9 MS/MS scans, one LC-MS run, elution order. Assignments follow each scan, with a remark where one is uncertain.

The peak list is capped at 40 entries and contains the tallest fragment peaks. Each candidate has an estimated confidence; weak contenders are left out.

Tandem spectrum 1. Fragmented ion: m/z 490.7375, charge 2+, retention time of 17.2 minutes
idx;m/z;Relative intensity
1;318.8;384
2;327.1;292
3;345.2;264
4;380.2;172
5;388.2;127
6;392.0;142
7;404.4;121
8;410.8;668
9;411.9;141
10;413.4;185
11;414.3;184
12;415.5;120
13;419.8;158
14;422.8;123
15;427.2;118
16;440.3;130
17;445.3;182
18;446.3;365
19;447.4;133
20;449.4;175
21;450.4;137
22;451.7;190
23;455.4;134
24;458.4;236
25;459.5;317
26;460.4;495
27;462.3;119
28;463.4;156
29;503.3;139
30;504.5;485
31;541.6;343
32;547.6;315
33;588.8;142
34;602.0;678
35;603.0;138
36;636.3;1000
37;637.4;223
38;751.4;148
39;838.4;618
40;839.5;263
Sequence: AASDPSYAAK, probable, 90%
Calculated mass: 979.4611 Da | Bonds covered: 4 of 9 | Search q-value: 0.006 | Protein: Uncharacterized protein (TCDM_05339, V5AZ24)
Ion assignments:
| m/z | ion |
|---|---|
| 318.8 | y6++ |
| 327.1 | b4-H2O |
| 345.2 | b4 |
| 419.8 | y8++ |
| 455.4 | y9++ |
| 636.3 | y6 |
| 637.4 | y6 isotope |
| 751.4 | y7 |
| 838.4 | y8 |
| 839.5 | y8 isotope |

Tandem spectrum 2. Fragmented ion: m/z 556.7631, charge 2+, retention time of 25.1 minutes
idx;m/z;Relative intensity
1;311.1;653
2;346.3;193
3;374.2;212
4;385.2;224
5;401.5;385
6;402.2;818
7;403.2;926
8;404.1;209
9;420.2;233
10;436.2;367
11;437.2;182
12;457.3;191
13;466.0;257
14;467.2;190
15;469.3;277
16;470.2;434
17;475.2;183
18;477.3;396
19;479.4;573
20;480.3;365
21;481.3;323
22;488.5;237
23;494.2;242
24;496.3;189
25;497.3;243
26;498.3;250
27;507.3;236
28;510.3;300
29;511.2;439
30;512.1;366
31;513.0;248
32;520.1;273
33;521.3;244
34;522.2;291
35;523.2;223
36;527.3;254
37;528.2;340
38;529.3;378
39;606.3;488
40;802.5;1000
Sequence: (pyro)-QAQPVENESK, probable, 90%
Calculated mass: 1111.5146 Da | Bonds covered: 4 of 9 | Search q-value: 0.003 | Protein: Ribonucleoprotein p18 (TCDM_06471, V5BGM9)
Ion assignments:
| m/z | ion |
|---|---|
| 311.1 | b3 |
| 466.0 | y8++ |
| 477.3 | y4 |
| 507.3 | b5 |
| 606.3 | y5 |
| 802.5 | y7 |

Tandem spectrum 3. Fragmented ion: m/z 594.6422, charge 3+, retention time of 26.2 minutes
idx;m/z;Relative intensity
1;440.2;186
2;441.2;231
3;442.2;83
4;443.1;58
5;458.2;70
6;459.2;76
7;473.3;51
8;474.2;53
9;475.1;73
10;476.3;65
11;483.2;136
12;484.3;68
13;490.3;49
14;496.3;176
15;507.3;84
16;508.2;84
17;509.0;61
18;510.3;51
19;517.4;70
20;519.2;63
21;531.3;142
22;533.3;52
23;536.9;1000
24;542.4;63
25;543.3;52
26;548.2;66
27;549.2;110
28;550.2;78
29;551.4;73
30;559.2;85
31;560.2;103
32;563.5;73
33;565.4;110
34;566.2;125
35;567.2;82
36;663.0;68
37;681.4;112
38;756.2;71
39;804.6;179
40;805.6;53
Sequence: SSPSVAKDDTLVVNGHR, probable, 90%
Calculated mass: 1780.9068 Da | Bonds covered: 4 of 16 | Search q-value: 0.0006
Ion assignments:
| m/z | ion |
|---|---|
| 440.2 | b5-H2O |
| 458.2 | b5 |
| 483.2 | y4 |
| 536.9 | y15+++ or b16+++ |
| 563.5 | y10++ |
| 663.0 | y12++ |
| 681.4 | y6 |
| 804.6 | y15++ or b16++ |

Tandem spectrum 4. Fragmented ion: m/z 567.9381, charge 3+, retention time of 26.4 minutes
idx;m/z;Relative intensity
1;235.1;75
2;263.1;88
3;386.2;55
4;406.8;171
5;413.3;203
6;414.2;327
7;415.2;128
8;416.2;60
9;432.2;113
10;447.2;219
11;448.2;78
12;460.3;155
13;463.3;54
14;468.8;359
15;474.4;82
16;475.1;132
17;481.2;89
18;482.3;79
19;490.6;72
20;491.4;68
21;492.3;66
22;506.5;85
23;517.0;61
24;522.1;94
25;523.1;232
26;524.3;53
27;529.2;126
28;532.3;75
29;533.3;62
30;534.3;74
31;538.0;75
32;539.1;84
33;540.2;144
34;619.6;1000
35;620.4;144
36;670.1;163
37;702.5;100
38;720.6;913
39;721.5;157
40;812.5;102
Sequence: VYTTPEGAAPGC(cam)HVSR, probable, 90%
Calculated mass: 1700.7941 Da | Bonds covered: 6 of 15 | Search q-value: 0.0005 | Protein: Fatty acid elongase 2 (ELO2, Q4DHY2)
Ion assignments:
| m/z | ion |
|---|---|
| 235.1 | a2 |
| 263.1 | b2 |
| 406.8 | y7++ |
| 413.3 | y12+++ |
| 447.2 | b4-H2O or y13+++ |
| 468.8 | y9-H2O++ |
| 506.5 | y10++ |
| 523.1 | b11++ |
| 534.3 | a5 |
| 619.6 | y12++ |
| 670.1 | y13++ |
| 720.6 | y14++ |
| 812.5 | y7 |

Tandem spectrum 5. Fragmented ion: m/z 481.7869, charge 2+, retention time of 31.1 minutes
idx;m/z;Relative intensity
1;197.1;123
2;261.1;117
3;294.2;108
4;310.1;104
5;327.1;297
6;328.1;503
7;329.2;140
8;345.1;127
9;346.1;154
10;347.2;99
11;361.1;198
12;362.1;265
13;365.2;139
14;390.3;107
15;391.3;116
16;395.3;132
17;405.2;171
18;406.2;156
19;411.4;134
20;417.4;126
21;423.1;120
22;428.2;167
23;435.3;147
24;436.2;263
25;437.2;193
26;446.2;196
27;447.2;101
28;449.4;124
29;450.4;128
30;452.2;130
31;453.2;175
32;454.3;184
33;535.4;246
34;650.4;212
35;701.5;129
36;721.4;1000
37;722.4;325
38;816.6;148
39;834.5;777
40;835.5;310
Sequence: KLADAVAFK, secure, 99%
Calculated mass: 961.5597 Da | Bonds covered: 7 of 8 | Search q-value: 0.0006 | Protein: Ribosomal protein S19 (TCDM_13966, V5DM12)
Ion assignments:
| m/z | ion |
|---|---|
| 294.2 | y2 |
| 365.2 | y3 |
| 411.4 | b4-NH3 |
| 428.2 | b4 |
| 535.4 | y5 |
| 650.4 | y6 |
| 721.4 | y7 |
| 722.4 | y7 isotope |
| 816.6 | b8 |
| 834.5 | y8 |
| 835.5 | y8 isotope |

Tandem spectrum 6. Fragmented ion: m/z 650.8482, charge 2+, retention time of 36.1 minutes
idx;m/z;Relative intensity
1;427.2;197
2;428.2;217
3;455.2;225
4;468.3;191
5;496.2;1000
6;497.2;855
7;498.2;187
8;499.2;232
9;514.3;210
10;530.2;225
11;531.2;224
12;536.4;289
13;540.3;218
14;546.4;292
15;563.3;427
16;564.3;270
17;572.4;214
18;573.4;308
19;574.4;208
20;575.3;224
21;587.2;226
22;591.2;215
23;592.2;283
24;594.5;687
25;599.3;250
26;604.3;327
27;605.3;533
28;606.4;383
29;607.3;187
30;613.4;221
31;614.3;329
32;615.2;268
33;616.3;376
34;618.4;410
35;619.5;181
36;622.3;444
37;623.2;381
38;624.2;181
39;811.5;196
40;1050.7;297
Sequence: LHGEINTFIEK, favoured, 75%; alternatively RWEGSPAVRSR, outside chance, 5%
More than one peptide fits the precursor and some of the fragments.
Ion assignments, taking the likeliest candidate:
| m/z | ion |
|---|---|
| 536.4 | y4 |
| 594.5 | y10++ |
| 1050.7 | y9 |

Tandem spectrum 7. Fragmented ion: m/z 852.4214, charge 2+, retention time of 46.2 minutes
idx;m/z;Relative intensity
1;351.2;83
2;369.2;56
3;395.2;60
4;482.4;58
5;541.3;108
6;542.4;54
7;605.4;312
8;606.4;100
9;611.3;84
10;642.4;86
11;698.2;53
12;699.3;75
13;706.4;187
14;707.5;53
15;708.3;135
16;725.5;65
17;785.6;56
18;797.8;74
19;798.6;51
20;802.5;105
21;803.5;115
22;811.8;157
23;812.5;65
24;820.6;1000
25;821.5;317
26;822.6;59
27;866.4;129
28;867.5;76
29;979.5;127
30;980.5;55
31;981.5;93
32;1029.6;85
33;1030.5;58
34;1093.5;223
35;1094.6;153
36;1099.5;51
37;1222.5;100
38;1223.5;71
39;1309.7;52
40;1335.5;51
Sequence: (pyro)-QKELENLC(cam)TPIM(ox)TK, secure, 99%
Calculated mass: 1702.8270 Da | Bonds covered: 8 of 13 | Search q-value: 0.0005
Ion assignments:
| m/z | ion |
|---|---|
| 351.2 | b3-H2O |
| 369.2 | b3 |
| 395.2 | y3 |
| 482.4 | b4 |
| 605.4 | y5 |
| 606.4 | y5 isotope |
| 611.3 | b5 |
| 706.4 | y6 |
| 707.5 | y6 isotope |
| 708.3 | b6-NH3 |
| 725.5 | b6 |
| 866.4 | y7 |
| 867.5 | y7 isotope |
| 979.5 | y8 |
| 981.5 | b8-NH3 |
| 1093.5 | y9 |
| 1094.6 | y9 isotope |
| 1099.5 | b9 |
| 1222.5 | y10 |
| 1223.5 | y10 isotope |
| 1309.7 | b11 |
| 1335.5 | y11 |

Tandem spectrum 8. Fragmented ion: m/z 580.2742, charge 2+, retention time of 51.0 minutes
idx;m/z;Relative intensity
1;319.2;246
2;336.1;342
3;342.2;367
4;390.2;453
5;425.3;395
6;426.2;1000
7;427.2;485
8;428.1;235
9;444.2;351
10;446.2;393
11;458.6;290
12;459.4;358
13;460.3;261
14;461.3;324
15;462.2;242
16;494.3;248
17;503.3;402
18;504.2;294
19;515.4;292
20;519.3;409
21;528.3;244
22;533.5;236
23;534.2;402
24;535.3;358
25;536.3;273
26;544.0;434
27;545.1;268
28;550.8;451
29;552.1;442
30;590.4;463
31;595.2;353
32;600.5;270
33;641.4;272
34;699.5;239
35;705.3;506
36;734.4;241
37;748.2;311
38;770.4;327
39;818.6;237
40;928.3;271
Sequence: (pyro)-QMVLDAEASGR, secure, 99%
Calculated mass: 1158.5339 Da | Bonds covered: 7 of 10 | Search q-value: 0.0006
Ion assignments:
| m/z | ion |
|---|---|
| 319.2 | y3 |
| 342.2 | b3 |
| 390.2 | y4 |
| 459.4 | y9++ |
| 519.3 | y5 |
| 590.4 | y6 |
| 641.4 | b6 |
| 705.3 | y7 |
| 770.4 | b7 |

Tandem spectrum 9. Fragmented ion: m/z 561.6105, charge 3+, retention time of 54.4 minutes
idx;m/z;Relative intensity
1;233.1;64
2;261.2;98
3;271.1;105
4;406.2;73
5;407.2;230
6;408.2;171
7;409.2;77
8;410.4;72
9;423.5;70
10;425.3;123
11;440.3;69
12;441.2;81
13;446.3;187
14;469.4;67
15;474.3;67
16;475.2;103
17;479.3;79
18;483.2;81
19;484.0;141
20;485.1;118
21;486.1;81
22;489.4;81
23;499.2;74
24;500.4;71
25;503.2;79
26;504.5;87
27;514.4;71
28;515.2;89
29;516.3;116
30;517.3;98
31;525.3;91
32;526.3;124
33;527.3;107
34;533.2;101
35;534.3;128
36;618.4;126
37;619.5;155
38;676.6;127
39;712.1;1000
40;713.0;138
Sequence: FLADKFDWDVAEAR, probable, 90%
Calculated mass: 1681.8100 Da | Bonds covered: 3 of 13 | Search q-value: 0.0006 | Protein: Elongation factor 2 (TCDM_01229, V5DRS6)
Ion assignments:
| m/z | ion |
|---|---|
| 233.1 | a2 |
| 261.2 | b2 |
| 446.3 | y4 |
| 475.2 | y12+++ |
| 676.6 | y11++ |
| 712.1 | y12++ |

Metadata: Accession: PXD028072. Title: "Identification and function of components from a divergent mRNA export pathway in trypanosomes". Source organism: Trypanosoma cruzi Dm28c. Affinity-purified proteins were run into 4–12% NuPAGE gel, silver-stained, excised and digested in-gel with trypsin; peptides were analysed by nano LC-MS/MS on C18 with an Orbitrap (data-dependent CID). Experimental condition: strain: Dm28c; genotype: wild type. The sample was digested using trypsin. Source instrument: LTQ Orbitrap XL ETD. The fragment scans are low resolution (about ±0.5 m/z).